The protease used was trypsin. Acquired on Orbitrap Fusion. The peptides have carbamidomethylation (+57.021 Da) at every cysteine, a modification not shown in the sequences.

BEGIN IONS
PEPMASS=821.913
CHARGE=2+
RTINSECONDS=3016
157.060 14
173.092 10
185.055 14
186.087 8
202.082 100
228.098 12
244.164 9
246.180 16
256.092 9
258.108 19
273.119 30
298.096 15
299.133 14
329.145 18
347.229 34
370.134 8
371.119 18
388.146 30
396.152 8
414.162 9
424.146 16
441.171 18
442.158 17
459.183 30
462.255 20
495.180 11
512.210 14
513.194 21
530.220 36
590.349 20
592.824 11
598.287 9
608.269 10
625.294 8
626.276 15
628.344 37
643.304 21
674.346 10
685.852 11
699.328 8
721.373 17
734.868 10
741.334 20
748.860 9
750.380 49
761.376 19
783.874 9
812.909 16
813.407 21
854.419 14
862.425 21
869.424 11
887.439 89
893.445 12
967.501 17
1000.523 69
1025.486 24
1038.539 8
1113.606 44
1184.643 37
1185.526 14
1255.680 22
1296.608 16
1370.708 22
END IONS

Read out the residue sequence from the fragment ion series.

Precursor (2+) at m/z 821.913: neutral mass 1641.811 Da.

y ladder, read from the C-terminal end, beginning with water plus a proton (19.018):
y2 246.180: +227.162 = a gap that fits K + V (order open)
y3 347.229: +101.049 = T
y4 462.255: +115.026 = D
y5 590.349: +128.094 = K
y6 750.380: +160.031 = C(+57.02)
y7 887.439: +137.059 = H
y8 1000.523: +113.084 = L/I
y9 1113.606: +113.083 = L/I
y10 1184.643: +71.037 = A
y11 1255.680: +71.037 = A
y12 1370.708: +115.028 = D
Remaining mass between the last y ion and MH+: 272.11 = an unread stretch

From a start of one proton (1.007), the b ions read from the N-terminal end:
b2 202.082: +201.075 = a gap that fits N + S (order open)
b3 273.119: +71.037 = A
b4 388.146: +115.027 = D
b5 459.183: +71.037 = A
b6 530.220: +71.037 = A
b7 643.304: +113.084 = L/I
b9 893.445: +250.141 = a gap that fits H + L/I (order open)
b ion 1296.608: +403.163 = an unread stretch
From the last b ion to the whole peptide (MH+, less water): 328.20 = an unread stretch

Reading, N- to C-terminus: <gap 201.075>ADAALLHCKDT<gap 227.162> (unresolved stretches are given as masses). Mass does not tell L from I, so L stands for either.

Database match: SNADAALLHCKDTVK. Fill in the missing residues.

201.075: SN, 201.075 by calculation
227.162: VK, 227.163 by calculation
The peptide's calculated mass is 1641.814 Da.

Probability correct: 99%
Marked peaks: b2-NH3 185.055 | int. NA 186.087 | b2 202.082 | y2 246.180 | b3-NH3 256.092 | int. ADA 258.108 | b3 273.119 | int. HC 298.096 | int. ADAA 329.145 | y3 347.229 | b4-H2O 370.134 | b4-NH3 371.119 | b4 388.146 | b5-H2O 441.171 | b5-NH3 442.158 | b5 459.183 | y4 462.255 | b6-H2O 512.210 | b6-NH3 513.194 | b6 530.220 | y5 590.349 | y10 2+ 592.824 | b7-H2O 625.294 | b7-NH3 626.276 | y11 2+ 628.344 | b7 643.304 | y12 2+ 685.852 | b13 2+ 699.328 | y13 2+ 721.373 | b14 2+ 748.860 | y6 750.380 | precursor-H2O 2+ 812.909 | precursor-NH3 2+ 813.407 | y7-H2O 869.424 | y7 887.439 | b9 893.445 | y8 1000.523 | y9 1113.606 | y10 1184.643 | y11 1255.680 | b12 1296.608 | y12 1370.708